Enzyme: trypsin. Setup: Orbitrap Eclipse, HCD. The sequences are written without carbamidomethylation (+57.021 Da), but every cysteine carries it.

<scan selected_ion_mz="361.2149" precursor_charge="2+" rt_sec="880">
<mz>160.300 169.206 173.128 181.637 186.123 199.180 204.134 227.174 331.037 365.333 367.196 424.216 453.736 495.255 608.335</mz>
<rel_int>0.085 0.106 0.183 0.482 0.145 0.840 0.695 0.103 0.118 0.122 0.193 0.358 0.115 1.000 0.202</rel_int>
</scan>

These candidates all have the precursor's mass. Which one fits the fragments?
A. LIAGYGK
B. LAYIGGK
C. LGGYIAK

Answer: A, LIAGYGK. Count of matched b and y ions: 6 for A, 2 for B and 1 for C.

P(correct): 0.99
Fragment matches: 495.255 y5, 199.180 a2, 204.134 y2, 424.216 y4, 608.335 y6, 367.196 y3, 186.123 y2-H2O, 227.174 b2